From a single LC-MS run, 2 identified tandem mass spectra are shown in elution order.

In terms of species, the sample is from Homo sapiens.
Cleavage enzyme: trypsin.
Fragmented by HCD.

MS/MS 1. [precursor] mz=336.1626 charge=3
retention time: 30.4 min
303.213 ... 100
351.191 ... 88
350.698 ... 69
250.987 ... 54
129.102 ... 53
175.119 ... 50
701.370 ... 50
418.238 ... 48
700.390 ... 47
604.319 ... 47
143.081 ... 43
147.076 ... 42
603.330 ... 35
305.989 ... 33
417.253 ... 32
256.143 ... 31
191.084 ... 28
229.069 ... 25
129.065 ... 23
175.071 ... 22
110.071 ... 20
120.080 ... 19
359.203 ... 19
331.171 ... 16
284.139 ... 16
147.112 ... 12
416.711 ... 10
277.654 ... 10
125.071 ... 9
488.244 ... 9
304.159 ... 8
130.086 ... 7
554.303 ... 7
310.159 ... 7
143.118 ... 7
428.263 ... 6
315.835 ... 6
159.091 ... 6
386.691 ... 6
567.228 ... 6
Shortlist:
1. SSMPWN[+0.9840]KR (confident, 99%)
Modifications: deamidation on N6 | Calculated monoisotopic mass: 1005.4702 Da | Intensity explained: 45% | Observed mass: 1005.466 Da
Peak annotations:
y1: 175.12
y2: 303.21
y3: 418.24
y4: 604.32
y5: 701.37
y5(2+): 351.19
y6(2+): 416.71
b2: 175.07
a2: 147.08
int PW-CO: 256.14
int PW: 284.14
immonium W: 159.09

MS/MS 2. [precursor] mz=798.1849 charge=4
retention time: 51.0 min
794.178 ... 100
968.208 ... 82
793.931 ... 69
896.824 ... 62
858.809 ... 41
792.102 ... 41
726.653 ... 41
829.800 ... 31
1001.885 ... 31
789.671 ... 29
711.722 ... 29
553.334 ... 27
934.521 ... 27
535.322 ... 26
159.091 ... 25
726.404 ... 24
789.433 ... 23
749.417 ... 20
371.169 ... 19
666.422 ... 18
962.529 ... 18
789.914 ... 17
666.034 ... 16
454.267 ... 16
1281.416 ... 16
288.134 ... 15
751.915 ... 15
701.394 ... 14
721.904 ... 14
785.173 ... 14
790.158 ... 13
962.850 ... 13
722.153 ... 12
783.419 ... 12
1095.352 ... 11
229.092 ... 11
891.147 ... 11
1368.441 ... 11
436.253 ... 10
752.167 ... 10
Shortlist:
1. WTTLNSLQLHGLQLRIATRGAEQLAEGGR (fairly confident, 90%)
Modifications: none | Calculated monoisotopic mass: 3188.7167 Da | Intensity explained: 65% | Observed mass: 3188.710 Da
Peak annotations:
y19(3+): 666.03
y20(3+): 711.72
y21(3+): 749.42
y22(3+): 792.10
y23(3+): 829.80
y24(3+): 858.81
y25(3+): 896.82
y26(3+): 934.52
y27(3+): 968.21
y27(4+): 726.40
y28(3+): 1001.89
b2: 288.13
b3-H2O: 371.17
prec-NH3(4+): 793.93
immonium W: 159.09
y27(4+) iso1: 726.65
prec-NH3(4+) iso1: 794.18